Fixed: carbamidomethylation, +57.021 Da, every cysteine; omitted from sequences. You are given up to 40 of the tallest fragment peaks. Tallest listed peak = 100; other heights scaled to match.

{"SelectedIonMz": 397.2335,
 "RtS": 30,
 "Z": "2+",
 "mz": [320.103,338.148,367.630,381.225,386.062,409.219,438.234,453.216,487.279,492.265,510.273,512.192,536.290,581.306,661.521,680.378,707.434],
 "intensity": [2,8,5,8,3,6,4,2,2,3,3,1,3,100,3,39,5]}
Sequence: LVAEHPK (99%)
PTMs: none
Theoretical neutral mass: 792.4494 Da
Precursor mass error: +3.9 ppm
Intensity explained: 82%
Cleavages seen: 4 of 6
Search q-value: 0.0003
Neutral mass: 792.452 Da
Order taken from the database: H5-K7
What each peak is:
y3	381.225
y4	510.273
y5	581.306
y6	680.378
y4-H2O	492.265
internal AEH	338.148

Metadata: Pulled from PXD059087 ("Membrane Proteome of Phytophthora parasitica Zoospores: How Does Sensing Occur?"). The sample originates from Phytophthora nicotianae. Sample details: material: zoospore flagella membrane fraction; time: zoospore stage; medium: V8 liquid medium, then 2% water agar for 7 days, zoospores released in water; extract: membrane-enriched (Mem-PER), SDS-PAGE gel band in-gel tryptic digest. Protease for the digest: trypsin. What were the spectra measured on? timsTOF Pro.